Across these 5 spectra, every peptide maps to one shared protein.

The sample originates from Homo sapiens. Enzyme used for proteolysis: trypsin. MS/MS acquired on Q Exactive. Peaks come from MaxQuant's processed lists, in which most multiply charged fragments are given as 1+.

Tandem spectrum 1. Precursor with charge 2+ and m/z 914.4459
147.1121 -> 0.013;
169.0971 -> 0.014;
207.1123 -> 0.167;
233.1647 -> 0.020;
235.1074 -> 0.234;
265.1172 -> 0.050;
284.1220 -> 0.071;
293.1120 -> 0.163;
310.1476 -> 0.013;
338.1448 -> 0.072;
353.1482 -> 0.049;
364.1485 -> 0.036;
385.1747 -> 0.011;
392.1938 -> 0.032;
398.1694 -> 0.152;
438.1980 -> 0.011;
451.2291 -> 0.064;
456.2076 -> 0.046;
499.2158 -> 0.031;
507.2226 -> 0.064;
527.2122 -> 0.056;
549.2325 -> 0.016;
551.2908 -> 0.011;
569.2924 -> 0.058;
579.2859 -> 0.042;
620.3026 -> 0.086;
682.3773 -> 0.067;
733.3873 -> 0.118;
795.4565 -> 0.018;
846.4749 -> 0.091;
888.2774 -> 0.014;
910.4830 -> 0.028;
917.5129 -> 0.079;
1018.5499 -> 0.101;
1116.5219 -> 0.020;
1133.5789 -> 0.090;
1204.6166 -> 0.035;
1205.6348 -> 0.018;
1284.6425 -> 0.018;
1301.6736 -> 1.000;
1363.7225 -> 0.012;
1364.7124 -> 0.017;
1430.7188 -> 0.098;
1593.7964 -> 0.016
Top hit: YAYEPADTALLLDNMK
Reliability: 99%
What each peak is: 147.11 -> y1, 169.10 -> int. PA, 207.11 -> a2, 235.11 -> b2, 265.12 -> int. YE-CO, 284.12 -> int. PAD, 293.11 -> int. YE, 364.15 -> int. AYE, 392.19 -> y3, 398.17 -> b3, 456.21 -> int. PADTA, 499.22 -> a4, 507.22 -> y4, 527.21 -> b4, 569.29 -> int. PADTAL, 620.30 -> y5, 733.39 -> y6, 846.47 -> y7, 917.51 -> y8, 1018.55 -> y9, 1133.58 -> y10, 1204.62 -> y11, 1284.64 -> y12-NH3, 1301.67 -> y12, 1430.72 -> y13, 1593.80 -> y14

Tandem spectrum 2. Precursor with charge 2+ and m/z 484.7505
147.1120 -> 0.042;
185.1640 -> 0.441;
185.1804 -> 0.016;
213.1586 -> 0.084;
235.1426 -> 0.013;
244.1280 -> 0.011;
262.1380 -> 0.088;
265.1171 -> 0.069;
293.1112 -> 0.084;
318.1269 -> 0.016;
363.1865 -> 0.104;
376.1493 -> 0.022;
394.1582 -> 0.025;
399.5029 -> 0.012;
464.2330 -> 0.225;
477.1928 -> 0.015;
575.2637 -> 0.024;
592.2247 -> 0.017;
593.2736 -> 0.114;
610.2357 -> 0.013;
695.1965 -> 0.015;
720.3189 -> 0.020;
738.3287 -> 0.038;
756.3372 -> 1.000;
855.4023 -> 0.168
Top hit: LVYETTDK
Reliability: 99%
What each peak is: 147.11 -> y1, 185.16 -> a2, 213.16 -> b2, 244.13 -> y2-H2O, 262.14 -> y2, 265.12 -> int. YE-CO, 293.11 -> int. YE, 318.13 -> int. TTD, 363.19 -> y3, 376.15 -> int. YET-H2O, 394.16 -> int. YET, 464.23 -> y4, 575.26 -> y5-H2O, 593.27 -> y5, 738.33 -> y6-H2O, 756.34 -> y6, 855.40 -> y7

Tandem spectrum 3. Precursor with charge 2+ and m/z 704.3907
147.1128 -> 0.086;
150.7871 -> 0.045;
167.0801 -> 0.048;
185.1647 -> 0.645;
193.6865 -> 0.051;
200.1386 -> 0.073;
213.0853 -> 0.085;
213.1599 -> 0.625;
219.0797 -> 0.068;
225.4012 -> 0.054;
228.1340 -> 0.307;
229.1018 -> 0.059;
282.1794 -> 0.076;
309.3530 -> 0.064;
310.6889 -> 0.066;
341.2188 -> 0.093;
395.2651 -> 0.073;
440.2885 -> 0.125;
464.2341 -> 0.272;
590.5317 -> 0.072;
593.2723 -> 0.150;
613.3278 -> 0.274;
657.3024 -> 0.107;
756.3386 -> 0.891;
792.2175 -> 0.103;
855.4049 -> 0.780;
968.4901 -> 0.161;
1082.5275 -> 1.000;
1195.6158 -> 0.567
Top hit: VLLNLVYETTDK
Reliability: 99%
What each peak is: 147.11 -> y1, 185.16 -> a2, 200.14 -> int. LN-CO, 213.16 -> b2, 228.13 -> int. LN, 341.22 -> int. LLN, 440.29 -> b4, 464.23 -> y4, 593.27 -> y5, 756.34 -> y6, 855.40 -> y7, 968.49 -> y8, 1082.53 -> y9, 1195.62 -> y10

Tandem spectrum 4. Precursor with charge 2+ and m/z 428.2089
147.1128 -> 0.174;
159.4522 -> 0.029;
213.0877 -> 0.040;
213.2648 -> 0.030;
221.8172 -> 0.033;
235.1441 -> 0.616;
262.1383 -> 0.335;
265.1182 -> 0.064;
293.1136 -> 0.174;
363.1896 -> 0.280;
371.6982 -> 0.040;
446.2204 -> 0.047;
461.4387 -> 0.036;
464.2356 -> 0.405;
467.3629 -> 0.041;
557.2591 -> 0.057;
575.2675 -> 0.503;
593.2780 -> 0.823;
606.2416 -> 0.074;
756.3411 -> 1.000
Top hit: VYETTDK
Reliability: 99%
What each peak is: 147.11 -> y1, 235.14 -> a2, 262.14 -> y2, 265.12 -> int. YE-CO, 293.11 -> int. YE, 363.19 -> y3, 446.22 -> y4-H2O, 464.24 -> y4, 575.27 -> y5-H2O, 593.28 -> y5, 756.34 -> y6

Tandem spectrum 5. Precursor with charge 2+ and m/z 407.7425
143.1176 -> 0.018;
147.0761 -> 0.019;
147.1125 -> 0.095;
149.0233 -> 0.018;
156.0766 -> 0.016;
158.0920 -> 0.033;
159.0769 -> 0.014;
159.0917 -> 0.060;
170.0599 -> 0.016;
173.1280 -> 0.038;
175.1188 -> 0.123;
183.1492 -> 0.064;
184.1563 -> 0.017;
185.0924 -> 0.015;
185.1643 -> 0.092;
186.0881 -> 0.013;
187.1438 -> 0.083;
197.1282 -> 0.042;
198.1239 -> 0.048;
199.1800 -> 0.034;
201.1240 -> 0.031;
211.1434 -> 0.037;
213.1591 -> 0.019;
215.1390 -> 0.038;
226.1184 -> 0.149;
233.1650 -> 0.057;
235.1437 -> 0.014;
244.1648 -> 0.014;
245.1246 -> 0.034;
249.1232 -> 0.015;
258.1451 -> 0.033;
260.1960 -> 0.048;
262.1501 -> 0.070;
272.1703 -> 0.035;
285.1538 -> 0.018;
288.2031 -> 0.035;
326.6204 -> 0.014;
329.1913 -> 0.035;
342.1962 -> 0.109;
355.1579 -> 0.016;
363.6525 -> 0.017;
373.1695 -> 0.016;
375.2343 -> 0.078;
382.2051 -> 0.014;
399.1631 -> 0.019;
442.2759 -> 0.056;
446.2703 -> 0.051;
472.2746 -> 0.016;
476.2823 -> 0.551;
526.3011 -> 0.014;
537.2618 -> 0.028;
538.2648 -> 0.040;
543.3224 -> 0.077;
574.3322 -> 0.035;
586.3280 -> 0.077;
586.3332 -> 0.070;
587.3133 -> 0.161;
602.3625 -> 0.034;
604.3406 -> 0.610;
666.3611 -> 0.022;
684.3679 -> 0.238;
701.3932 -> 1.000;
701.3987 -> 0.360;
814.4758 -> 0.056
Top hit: LPQTLSR
Reliability: 99%
What each peak is: 158.09 -> y1-NH3, 173.13 -> int. LS-CO, 175.12 -> y1, 183.15 -> a2, 187.14 -> int. TL-CO, 197.13 -> int. TL-H2O, 198.12 -> int. PQ-CO, 201.12 -> int. LS, 211.14 -> b2, 215.14 -> int. TL, 226.12 -> int. PQ, 245.12 -> y2-NH3, 262.15 -> y2, 342.20 -> y6-H2O++, 375.23 -> y3, 476.28 -> y4, 586.33 -> y5-H2O, 587.31 -> y5-NH3, 604.34 -> y5, 684.37 -> y6-NH3, 701.39 -> y6, 814.48 -> precursor

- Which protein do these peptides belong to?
  Anterior gradient protein 2 homolog (AGR2, O95994).

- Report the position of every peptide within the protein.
  LPQTLSR (40-46), VLLNLVYETTDK (105-116), LVYETTDK (109-116), VYETTDK (110-116), YAYEPADTALLLDNMK (150-165).

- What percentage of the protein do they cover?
  Residue count: 35 covered of 175 total (20%).